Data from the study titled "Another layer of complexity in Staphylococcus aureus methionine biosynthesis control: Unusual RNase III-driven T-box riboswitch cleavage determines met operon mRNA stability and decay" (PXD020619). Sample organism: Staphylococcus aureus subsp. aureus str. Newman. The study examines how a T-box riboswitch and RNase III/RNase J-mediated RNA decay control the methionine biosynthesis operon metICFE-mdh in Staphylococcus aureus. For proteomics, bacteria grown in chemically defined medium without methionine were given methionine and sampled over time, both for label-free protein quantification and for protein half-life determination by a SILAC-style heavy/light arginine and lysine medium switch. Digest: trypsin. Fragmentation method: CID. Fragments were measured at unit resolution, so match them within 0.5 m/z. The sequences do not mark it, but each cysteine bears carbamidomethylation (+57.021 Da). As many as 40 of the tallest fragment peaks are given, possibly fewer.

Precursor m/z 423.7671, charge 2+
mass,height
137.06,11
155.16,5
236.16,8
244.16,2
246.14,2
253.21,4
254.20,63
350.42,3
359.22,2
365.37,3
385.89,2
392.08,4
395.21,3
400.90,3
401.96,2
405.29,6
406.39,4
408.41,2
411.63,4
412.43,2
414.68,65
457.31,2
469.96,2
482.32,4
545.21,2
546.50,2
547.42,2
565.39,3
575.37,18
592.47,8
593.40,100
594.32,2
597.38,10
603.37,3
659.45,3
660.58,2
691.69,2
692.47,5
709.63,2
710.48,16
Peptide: K[Label:13C(6)15N(2)]IDIDVK[Label:13C(6)15N(2)] (firm, 99%)
Theoretical neutral mass: 845.5193 Da
Error: +0.4 ppm
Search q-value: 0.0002
Stretches of unproven order: I4-D5
Peak identities: y1 (155.16); y2 (254.20); y4 (482.32); y5 (597.38); y6 (710.48); b3 (365.37); b5 (593.40); y1-18 (137.06); y2-18 (236.16); b5-18 (575.37); a5 (565.39); parent-18^2+ (414.68); b5 M+1 (594.32)